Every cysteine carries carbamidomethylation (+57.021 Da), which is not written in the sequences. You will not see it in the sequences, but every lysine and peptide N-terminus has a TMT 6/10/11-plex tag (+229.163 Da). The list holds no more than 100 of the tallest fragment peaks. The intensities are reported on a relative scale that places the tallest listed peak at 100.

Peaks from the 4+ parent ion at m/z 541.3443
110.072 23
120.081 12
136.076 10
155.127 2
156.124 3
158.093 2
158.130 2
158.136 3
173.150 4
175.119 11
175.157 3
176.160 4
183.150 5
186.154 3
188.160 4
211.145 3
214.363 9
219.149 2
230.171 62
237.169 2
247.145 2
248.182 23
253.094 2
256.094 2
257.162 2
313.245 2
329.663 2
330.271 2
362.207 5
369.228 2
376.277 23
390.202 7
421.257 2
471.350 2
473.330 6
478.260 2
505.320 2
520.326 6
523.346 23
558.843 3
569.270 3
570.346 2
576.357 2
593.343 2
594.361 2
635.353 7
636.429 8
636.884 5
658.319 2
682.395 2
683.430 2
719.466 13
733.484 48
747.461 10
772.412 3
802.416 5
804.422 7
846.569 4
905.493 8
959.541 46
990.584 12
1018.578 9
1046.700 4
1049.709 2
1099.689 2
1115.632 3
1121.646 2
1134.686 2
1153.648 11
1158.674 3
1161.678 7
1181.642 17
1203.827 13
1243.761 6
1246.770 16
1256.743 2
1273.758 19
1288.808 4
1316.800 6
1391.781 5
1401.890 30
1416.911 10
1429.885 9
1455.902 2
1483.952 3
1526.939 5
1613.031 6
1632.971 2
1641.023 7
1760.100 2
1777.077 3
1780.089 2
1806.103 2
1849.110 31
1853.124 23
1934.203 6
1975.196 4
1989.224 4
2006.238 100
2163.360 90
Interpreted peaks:
* 230.171 = intact tag
* 733.484 = y4
* 959.541 = b4
* 1401.890 = a6
* 523.346 = y2
* 376.277 = y1
* 1203.827 = y6
* 719.466 = a2
* 120.081 = imm(F)
* 747.461 = b2
* 1429.885 = b6
* 636.429 = y3
* 390.202 = b1
* 1316.800 = b5
* 1526.939 = b7
* 362.207 = a1
* 846.569 = y5
* 1288.808 = a5
* 570.346 = internal-KPD
* 683.430 = internal-PDKL
Possible peptides:
1. CKPDKLPLFK	confident
Matched intensity: 35%
Backbone bonds with an ion: 8 of 9
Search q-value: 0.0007
From protein: Large ribosomal subunit protein mL65 (MRPS30, Q9NP92)
Location: 266-275
Taxon: Homo sapiens
Observed mass: 2161.348 Da

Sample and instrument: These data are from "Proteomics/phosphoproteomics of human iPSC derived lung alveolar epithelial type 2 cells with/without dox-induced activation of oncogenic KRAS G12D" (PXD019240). The sample was obtained from Homo sapiens. The sample: strain: iPSC line with NKX2-1 GFP and SFTPC tdTomato reporters; material: iPSC-derived alveolar epithelial type 2 cells; genotype: doxycycline-inducible KRAS G12D in AAVS1; extract: whole proteome; tmt mix: doxycycline vs vehicle. Digestion: trypsin. The peptides were measured on Q Exactive HF-X. Peaks come from MaxQuant's processed lists, in which most multiply charged fragments are given as 1+.